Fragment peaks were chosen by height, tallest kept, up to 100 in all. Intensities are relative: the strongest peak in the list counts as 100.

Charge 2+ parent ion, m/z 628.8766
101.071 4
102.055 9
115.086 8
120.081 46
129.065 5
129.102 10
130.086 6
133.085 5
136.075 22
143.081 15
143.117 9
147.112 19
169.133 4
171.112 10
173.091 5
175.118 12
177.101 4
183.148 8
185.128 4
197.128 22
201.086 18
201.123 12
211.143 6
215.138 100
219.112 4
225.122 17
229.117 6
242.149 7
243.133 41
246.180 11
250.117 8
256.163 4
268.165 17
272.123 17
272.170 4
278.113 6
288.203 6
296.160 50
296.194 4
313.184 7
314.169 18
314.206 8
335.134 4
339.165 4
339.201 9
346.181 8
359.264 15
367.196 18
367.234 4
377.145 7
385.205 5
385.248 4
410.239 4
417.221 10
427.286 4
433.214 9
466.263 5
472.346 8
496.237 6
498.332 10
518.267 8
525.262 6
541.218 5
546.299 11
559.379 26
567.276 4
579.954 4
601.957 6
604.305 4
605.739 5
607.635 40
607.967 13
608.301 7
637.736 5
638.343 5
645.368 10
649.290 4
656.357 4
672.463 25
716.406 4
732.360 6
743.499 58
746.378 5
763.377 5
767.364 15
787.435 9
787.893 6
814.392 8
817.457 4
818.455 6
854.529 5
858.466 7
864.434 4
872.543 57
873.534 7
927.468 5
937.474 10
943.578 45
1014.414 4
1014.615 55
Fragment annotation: {"y1+ +K": 147.112, "y2+ +V": 246.180, "y3+ +L": 359.264, "y4+ +L": 472.346, "y5+ +S": 559.379, "y6+ +L": 672.463, "y7+ +A": 743.499, "y8+ +E": 872.543, "y9+ +A": 943.578, "y10+ +A": 1014.615, "b2+ +EL": 243.133, "b3+ +A": 314.169, "b4+ +A": 385.205, "y1-H2O+": 129.102, "y1-NH3+": 130.086, "y8-H2O+": 854.529, "b2-H2O+": 225.122, "b3-H2O+": 296.160, "b4-H2O+": 367.196, "b5-H2O+": 496.237, "b6-H2O+": 567.276, "a1+": 102.055, "a2+": 215.138, "int(AA-CO)": 115.086, "int(AA)": 143.081, "int(AE-CO)": 173.091, "int(LA)": 185.128, "int(AE)": 201.086, "int(LS)": 201.123, "int(LAA)": 256.163, "int(AAE)": 272.123, "int(LSL-H2O)": 296.194, "int(LSL)": 314.206}
Leading candidate: ELAAEALSLLVK - 0.99
Modified residues: none
Chemical formula: C57H101N13O18
Error: -0.1 ppm
Intensity explained: 56%
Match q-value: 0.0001
Precursor neutral mass: 1255.739 Da
Order taken from the database: E1-L2

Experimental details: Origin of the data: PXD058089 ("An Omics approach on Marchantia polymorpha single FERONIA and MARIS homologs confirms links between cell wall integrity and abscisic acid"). In terms of species, the sample is from Marchantia polymorpha. Sample details: run type: fraction series; material: thallus with rhizoids; pooled conditions: Tak-1, Tak-2, Mpfer-1, Mpmri-1; extract: strong cation exchange fractionation; fraction: SCX fraction 7. Protease used: trypsin. The instrument in this experiment was Q Exactive Plus; ions were fragmented by HCD.